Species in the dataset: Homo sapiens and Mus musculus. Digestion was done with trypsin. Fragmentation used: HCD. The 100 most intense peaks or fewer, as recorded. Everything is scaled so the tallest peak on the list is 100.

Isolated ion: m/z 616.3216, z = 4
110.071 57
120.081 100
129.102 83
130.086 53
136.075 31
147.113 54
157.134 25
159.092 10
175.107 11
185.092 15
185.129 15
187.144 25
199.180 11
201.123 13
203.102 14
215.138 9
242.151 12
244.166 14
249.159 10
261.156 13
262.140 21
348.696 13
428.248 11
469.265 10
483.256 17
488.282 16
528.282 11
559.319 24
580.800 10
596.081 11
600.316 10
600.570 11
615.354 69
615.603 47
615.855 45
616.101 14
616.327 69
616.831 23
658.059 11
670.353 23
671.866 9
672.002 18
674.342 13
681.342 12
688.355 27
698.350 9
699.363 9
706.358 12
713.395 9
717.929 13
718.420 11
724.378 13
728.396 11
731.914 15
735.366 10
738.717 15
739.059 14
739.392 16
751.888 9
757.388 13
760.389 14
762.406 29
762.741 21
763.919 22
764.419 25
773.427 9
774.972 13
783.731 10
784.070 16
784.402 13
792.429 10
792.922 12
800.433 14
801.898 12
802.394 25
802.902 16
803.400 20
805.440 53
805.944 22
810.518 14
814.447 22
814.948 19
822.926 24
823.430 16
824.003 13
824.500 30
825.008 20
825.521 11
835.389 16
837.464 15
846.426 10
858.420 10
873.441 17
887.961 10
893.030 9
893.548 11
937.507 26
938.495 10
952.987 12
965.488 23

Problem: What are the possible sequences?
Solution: LADLM[Oxidation]ERDRLLLATM[Oxidation]EALNGGK
Confidence: near certain
Other possibilities: none

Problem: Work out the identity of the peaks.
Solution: 129.102 y1-H2O | 130.086 y1-NH3 | 147.113 y1 | 157.134 a2 | 185.129 b2 | 261.156 y3 | 488.282 y5 | 559.319 y6 | 616.327 precursor(4+) | 670.353 y7-H2O | 671.866 b11(2+) | 688.355 y7 | 728.396 b12(2+) | 763.919 b13(2+) | 764.419 b13(2+) 13C | 783.731 y21(3+) | 784.070 y21(3+) 13C | 784.402 y21(3+) 13C2 | 800.433 y15-H2O(2+) | 805.440 b14-H2O(2+) | 805.944 b14-H2O(2+) 13C | 814.447 b14(2+) | 814.948 b14(2+) 13C | 835.389 y8 | 887.961 b15(2+)